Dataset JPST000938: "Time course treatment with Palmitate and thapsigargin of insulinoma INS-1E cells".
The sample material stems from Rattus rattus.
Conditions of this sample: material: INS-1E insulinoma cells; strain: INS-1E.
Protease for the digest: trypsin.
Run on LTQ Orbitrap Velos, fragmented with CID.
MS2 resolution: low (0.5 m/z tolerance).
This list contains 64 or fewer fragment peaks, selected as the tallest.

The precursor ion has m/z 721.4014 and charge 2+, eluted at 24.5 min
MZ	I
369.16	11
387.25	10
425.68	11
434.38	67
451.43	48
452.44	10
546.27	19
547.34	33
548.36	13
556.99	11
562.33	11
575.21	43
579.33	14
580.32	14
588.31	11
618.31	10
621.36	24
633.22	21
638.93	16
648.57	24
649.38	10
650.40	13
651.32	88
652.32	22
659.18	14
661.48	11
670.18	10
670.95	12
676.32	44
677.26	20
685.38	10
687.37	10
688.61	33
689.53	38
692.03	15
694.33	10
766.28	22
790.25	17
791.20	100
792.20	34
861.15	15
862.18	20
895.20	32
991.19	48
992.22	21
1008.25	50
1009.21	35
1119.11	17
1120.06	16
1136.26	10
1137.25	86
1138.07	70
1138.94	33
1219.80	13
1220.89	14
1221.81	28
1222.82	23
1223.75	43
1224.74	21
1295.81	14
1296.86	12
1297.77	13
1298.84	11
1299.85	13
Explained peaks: [(451.43, "y1 +K(itraq8)"), (580.32, "y2 +E"), (651.32, "y3 +A"), (766.28, "y4 +D"), (895.20, "y5 +E"), (1008.25, "y6 +L"), (434.38, "b1 +(itraq8)-E"), (547.34, "b2 +L"), (676.32, "b3 +E"), (791.20, "b4 +D"), (862.18, "b5 +A"), (991.19, "b6 +E"), (562.33, "y2-H2O"), (633.22, "y3-H2O"), (452.44, "y1 isotope"), (548.36, "b2 isotope"), (652.32, "y3 isotope"), (677.26, "b3 isotope"), (792.20, "b4 isotope"), (992.22, "b6 isotope"), (1009.21, "y6 isotope")]
Plausible peptides:
  (itraq8)-ELEDAEK(itraq8) (prob. 0.65)
  (itraq8)-EIEDAEK(itraq8) (prob. 0.30)
Precursor neutral mass: 1440.788 Da